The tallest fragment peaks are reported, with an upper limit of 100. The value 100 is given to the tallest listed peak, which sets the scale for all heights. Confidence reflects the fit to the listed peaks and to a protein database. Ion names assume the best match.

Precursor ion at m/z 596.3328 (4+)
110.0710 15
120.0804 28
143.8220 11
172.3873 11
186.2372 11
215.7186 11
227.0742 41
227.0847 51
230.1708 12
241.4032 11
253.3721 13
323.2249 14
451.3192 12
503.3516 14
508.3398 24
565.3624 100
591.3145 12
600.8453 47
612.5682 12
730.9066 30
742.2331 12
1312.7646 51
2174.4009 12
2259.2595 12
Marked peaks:
451.3192: y1
508.3398: y2
565.3624: y3
503.3516: b2
1312.7646: b9
110.0710: imm H
120.0804: imm F
First choice: (tmtpro)-VVFQGVHQLM(ox)GSDVGGK(tmtpro), 90%
Modifications: a TMTpro tag on the N-terminus, oxidation on M10 and a TMTpro tag on K17
Intensity explained: 43%
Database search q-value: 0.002
Precursor neutral mass: 2381.302 Da

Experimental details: Peptides were generated by digestion with trypsin. Tandem mass spectra were obtained on Orbitrap Exploris 480. Processing: isotope clusters collapsed and converted to charge 1; other peaks left as measured.